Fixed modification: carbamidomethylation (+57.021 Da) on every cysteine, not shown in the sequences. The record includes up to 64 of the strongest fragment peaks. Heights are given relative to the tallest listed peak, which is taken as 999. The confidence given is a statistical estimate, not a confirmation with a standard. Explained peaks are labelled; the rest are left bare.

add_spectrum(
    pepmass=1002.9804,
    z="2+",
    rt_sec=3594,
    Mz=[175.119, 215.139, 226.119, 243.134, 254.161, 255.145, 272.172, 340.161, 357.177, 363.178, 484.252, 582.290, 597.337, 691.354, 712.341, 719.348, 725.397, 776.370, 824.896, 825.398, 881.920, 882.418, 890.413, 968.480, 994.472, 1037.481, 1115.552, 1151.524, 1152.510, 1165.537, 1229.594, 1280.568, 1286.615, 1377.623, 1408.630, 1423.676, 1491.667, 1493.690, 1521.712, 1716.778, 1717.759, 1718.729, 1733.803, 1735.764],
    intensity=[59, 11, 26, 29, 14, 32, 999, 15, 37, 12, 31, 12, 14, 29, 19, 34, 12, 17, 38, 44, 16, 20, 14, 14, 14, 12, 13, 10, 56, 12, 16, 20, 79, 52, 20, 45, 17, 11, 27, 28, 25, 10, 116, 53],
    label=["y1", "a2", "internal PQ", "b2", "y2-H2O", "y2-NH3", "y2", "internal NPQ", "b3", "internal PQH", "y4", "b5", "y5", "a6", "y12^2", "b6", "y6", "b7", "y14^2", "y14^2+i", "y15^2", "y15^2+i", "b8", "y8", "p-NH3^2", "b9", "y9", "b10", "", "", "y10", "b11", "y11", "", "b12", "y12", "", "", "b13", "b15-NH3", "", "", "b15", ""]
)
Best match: LENPQHGNFNEQLPDPR [0.99]
Theoretical neutral mass: 2003.9450 Da
Mass error: +0.6 ppm
Matched intensity: 89%
Order not fixed by the main ion series: L1-E2, P4-Q5, P14-D15

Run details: The sample originates from Bombyx mori. The proteins had been digested by trypsin. The measurements used Orbitrap Exploris 480 as the mass spectrometer and HCD for fragmentation.